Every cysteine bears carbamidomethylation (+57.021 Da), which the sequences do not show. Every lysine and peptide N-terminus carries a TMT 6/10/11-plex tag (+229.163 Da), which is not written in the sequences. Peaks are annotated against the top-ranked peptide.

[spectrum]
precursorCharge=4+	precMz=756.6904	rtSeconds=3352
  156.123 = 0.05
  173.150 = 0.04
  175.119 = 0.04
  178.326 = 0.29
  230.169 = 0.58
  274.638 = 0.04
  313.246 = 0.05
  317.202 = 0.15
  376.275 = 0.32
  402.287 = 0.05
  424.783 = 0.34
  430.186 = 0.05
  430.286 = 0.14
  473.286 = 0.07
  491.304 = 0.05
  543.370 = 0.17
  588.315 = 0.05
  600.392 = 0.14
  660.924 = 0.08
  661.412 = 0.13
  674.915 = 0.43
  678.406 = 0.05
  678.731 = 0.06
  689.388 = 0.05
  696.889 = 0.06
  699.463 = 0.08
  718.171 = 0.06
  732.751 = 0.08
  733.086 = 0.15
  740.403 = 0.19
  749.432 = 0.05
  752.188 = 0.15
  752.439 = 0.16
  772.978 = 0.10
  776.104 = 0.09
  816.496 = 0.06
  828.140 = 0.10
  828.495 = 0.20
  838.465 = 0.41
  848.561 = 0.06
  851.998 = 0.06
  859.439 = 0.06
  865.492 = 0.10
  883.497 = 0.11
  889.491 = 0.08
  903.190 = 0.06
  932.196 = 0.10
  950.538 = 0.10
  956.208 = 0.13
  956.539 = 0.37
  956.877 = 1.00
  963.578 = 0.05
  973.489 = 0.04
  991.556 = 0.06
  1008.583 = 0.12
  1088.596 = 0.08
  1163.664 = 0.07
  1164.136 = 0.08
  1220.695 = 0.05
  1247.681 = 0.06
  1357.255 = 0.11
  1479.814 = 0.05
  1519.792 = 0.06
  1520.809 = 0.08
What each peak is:
- 230.169: intact tag
- 317.202: b1
- 376.275: y1
- 402.287: a2
- 424.783: y3²⁺
- 430.286: b2
- 473.286: y2-H2O
- 491.304: y2
- 543.370: b3
- 588.315: int(DKD)
- 600.392: b4
- 674.915: b8²⁺
- 678.406: y13³⁺
- 696.889: y9²⁺
- 699.463: b5
- 732.751: y14³⁺
- 733.086: y14³⁺ M+1
- 740.403: y10²⁺
- 752.188: precursor-H2O⁴⁺
- 752.439: precursor-NH3⁴⁺
- 772.978: b10²⁺
- 816.496: b11²⁺
- 828.495: b6
- 838.465: y12²⁺
- 848.561: y3
- 851.998: b12²⁺
- 865.492: y18³⁺
- 883.497: b19³⁺
- 903.190: y19³⁺
- 963.578: y4
- 991.556: b7
- 1008.583: y13-NH3²⁺
- 1088.596: b17²⁺
- 1163.664: y6
- 1220.695: y7
- 1479.814: y10
Call: SLIGVEYKPVSATGAEDKDK
Reliability: 99%
Elemental formula: C124[13C]16H231N27[15N]4O41
Monoisotopic mass: 3022.7362 Da
Mass error: -1.2 ppm
Bonds covered: 17 of 19
Taxon: Homo sapiens
Measured neutral mass: 3022.732 Da
Order not fixed by the main ion series: P9-V10, A15-E16

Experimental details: The biological source of the sample is Homo sapiens. The study tests whether reduced nicotinamide mononucleotide (NMNH) raises NAD+ and NADH more strongly than NMN and how it affects glycolysis, the TCA cycle and cell growth. Proteomics of human cultured cells treated with NMNH or control used TMT sixplex labelling, so each run holds a mix of conditions, apparently split into HPLC fractions. Recorded for this sample: material: cultured cells. Digestion of the proteins employed trypsin. These are HCD spectra acquired on Orbitrap Fusion Lumos.